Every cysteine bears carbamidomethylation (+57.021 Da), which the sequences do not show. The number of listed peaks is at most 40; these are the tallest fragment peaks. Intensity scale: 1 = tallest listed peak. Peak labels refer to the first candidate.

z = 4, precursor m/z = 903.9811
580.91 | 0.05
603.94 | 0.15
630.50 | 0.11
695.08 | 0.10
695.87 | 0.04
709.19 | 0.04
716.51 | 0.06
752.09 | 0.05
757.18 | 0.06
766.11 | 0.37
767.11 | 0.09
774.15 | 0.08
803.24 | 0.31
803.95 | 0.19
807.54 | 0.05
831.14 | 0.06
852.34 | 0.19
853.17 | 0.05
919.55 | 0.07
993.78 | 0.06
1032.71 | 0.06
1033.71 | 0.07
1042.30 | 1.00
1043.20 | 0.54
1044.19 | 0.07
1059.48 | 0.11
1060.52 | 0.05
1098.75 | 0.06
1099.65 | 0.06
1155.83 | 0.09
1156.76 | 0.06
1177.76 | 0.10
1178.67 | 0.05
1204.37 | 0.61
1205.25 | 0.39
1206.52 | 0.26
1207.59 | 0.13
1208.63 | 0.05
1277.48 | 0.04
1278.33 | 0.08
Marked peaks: 919.55 = y(8), 580.91 = y(10)++, 630.50 = y(11)++, 716.51 = y(13)++, 993.78 = y(17)++, 1042.30 = y(18)++, 695.08 = y(18)+++, 1098.75 = y(19)++, 1155.83 = y(20)++, 1204.37 = y(21)++, 803.24 = y(21)+++, 852.34 = y(22)+++, 1059.48 = b(9), 1206.52 = b(10), 603.94 = b(10)++, 766.11 = b(13)++, 1177.76 = b(20)++, 1060.52 = b(9) isotope, 1207.59 = b(10) isotope
Interpretation: NKKFELGLEFPNLPYYIDGDVKLTQSMAIIR
ID confidence: probable
Precursor mass error: -3.0 ppm
Explained intensity: 64%
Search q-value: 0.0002
Neutral mass: 3611.895 Da

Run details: Proteolytic enzyme: trypsin. MS instrument: LTQ Orbitrap Elite | fragmentation: CID. The fragment scans are low resolution (about ±0.5 m/z).